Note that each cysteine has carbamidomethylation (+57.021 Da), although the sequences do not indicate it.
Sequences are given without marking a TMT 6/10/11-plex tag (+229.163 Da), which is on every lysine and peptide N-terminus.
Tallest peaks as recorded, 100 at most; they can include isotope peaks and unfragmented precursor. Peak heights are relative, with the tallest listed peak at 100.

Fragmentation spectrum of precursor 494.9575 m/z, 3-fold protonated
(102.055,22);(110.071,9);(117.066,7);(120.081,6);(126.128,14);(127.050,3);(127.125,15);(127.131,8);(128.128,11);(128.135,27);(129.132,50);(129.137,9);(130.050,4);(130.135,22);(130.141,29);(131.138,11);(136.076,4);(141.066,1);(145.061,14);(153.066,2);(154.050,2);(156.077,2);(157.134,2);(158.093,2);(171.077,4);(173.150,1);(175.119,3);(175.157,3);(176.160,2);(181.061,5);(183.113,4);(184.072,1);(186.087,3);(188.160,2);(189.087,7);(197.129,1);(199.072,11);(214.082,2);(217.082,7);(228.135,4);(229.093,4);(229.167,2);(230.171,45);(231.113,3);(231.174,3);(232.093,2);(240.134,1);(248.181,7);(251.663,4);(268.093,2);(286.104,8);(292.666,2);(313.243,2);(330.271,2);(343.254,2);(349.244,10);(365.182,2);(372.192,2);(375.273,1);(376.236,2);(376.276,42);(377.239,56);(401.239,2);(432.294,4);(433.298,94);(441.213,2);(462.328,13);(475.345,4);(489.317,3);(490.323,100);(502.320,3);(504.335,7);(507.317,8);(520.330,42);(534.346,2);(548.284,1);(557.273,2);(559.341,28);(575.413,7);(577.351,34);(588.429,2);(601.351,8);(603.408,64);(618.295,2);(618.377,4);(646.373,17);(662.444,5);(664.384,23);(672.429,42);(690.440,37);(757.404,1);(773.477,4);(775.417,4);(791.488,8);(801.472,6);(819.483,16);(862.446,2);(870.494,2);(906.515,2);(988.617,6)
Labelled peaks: y1 +K at 376.28, y2 +G at 433.30, y3 +S at 520.33, y4 +G at 577.35, y5 +S at 664.38, b1 +F at 377.24, b2 +L at 490.32, b3 +L at 603.41, b4 +S at 690.44, b5 +E at 819.48, b6 +S at 906.52, y3-H2O at 502.32, y3-H2O++ at 251.66, y4-H2O at 559.34, y5-H2O at 646.37, y6-H2O at 775.42, y7-H2O at 862.45, b4-H2O at 672.43, b5-H2O at 801.47, a1 at 349.24, a2 at 462.33, a3 at 575.41, a4 at 662.44, a5 at 791.49, int. SG-CO at 117.07, int. SG-H2O at 127.05, int. SG at 145.06, int. SE-CO at 189.09, int. SE-H2O at 199.07, int. SGS-H2O at 214.08, int. SE at 217.08, int. SGS at 232.09, imm. E at 102.06, imm. F at 120.08, intact tag at 230.17, reporter at 126.13, reporter at 127.13, reporter at 127.13, reporter at 128.13, reporter at 128.14, reporter at 129.13, reporter at 129.14, reporter at 130.14, reporter at 130.14, reporter at 131.14, intact tag iso1 at 231.17
Plausible peptides:
1) FLLSESGSGK | 99%
Chemical formula: C61[13C]8H113N13[15N]2O20
Error: +0.8 ppm
Cleavages seen: 9 of 9
Source protein: Hexokinase-1 (HK1, P19367)
Protein positions: 442-451
Neutral mass: 1481.851 Da
Stretches of unproven order: none

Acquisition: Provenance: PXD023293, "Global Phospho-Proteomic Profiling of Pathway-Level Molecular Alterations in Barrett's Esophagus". The sample derives from Homo sapiens. Recorded for this sample: material: esophageal biopsy; multiplexed: Barrett's esophagus, paired adjacent normal and non-Barrett's control biopsies. The protease here was trypsin. For these measurements the instrument was Q Exactive HF-X. The peak lists were processed by MaxQuant, which moves fragments of known charge to their 1+ m/z.